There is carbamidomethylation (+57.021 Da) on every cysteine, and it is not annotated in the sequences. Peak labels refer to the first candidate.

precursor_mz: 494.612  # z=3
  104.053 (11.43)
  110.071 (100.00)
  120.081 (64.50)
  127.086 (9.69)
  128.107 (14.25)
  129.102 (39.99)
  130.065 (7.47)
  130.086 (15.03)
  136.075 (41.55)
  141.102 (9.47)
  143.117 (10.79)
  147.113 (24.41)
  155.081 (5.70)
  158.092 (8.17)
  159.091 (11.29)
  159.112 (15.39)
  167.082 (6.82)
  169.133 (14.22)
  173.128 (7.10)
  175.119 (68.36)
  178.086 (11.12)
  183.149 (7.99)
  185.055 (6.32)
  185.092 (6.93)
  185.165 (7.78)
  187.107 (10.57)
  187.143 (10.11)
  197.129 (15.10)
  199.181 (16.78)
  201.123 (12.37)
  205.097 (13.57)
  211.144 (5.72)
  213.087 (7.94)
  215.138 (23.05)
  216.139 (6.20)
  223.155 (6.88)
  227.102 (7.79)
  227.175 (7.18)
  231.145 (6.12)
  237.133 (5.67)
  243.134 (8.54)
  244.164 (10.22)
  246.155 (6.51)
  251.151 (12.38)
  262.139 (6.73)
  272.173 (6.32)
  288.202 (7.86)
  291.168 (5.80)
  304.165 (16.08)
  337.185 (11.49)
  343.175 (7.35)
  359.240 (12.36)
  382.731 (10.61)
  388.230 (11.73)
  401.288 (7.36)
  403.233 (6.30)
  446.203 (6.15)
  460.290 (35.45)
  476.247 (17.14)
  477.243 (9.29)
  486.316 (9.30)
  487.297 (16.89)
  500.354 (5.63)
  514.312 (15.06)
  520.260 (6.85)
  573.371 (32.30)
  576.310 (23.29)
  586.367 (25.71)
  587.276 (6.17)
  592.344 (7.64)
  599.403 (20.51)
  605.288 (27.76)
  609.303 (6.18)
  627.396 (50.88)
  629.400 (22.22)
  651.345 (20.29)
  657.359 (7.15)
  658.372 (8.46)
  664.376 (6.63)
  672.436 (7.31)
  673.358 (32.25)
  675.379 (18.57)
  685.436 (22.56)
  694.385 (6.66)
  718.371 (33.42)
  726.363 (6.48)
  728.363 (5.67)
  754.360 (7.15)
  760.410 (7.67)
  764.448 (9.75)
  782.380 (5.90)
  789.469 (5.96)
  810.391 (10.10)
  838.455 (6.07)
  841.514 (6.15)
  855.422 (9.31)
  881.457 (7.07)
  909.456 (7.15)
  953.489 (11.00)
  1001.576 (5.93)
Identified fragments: {"127.086": "a2", "155.081": "b2", "158.092": "y1-NH3", "175.119": "y1", "246.155": "y2", "359.240": "y3", "460.290": "y4", "573.371": "y5", "664.376": "y11(2+)", "672.436": "y6", "810.391": "b7", "909.456": "b8"}
Call: GPLREPCVLTLAR
Reliability: strong
Could also be: -
Chemical formula: C64H112N20O18S | Intensity explained: 14% | Bonds covered: 7 of 12 | From protein: Inositol polyphosphate 5-phosphatase OCRL (Ocrl, Q6NVF0) | Position in protein: 22-34 | Organism: Mus musculus | Order not shown by the fragments: G1-P2, L3-C7

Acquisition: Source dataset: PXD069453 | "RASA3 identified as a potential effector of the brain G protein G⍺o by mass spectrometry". The origin of the sample is Mus musculus. Digestion was done with trypsin. Acquired on Q Exactive Plus.